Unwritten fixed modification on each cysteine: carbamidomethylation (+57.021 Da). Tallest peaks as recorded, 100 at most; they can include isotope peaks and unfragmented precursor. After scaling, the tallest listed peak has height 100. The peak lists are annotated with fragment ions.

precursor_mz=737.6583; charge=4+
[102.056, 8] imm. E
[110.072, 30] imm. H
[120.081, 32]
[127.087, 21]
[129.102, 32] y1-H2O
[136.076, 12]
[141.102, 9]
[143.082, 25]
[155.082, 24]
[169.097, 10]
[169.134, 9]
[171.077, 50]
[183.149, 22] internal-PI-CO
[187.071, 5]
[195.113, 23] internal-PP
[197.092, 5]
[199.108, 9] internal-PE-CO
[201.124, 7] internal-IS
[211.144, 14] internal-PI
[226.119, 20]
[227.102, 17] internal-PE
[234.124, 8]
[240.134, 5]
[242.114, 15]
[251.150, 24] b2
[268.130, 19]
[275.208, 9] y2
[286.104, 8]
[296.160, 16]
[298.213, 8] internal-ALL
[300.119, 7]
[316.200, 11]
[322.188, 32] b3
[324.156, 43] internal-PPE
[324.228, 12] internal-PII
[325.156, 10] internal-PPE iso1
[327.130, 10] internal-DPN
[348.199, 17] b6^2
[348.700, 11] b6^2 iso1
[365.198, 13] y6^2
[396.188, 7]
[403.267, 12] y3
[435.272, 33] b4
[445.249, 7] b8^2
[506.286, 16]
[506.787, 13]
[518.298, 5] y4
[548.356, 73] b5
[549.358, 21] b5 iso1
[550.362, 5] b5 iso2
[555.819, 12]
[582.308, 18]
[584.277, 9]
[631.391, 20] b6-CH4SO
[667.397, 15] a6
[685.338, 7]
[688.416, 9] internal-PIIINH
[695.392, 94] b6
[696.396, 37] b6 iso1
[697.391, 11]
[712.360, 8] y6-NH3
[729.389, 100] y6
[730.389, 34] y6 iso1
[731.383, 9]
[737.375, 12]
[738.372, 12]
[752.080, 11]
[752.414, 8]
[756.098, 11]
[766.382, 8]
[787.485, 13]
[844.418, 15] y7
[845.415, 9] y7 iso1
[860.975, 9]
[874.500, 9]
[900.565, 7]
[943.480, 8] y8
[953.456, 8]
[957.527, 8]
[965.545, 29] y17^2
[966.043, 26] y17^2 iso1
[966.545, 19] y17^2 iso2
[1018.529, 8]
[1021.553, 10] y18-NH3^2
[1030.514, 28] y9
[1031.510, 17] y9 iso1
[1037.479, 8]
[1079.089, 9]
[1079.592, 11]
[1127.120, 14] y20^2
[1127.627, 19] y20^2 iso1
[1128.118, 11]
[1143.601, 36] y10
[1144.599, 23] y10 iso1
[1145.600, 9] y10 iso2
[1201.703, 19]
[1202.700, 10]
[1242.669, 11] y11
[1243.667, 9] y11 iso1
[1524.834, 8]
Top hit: LHALLM[+15.9949]PPEPIIINHVISVDPNDQKK
Conf.: very high
PTMs: oxidation on M6
Formula: C133H219N35O38S
Monoisotopic mass: 2946.6001 Da
Share of listed intensity explained: 64%
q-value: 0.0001

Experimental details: Sample details: material: SDS-PAGE gel band of immunoprecipitate; treatment: immunoprecipitation with monoclonal antibody; extract: antibody pull-down, in-gel digest. Digestion: trypsin. The peptide ions were fragmented by HCD.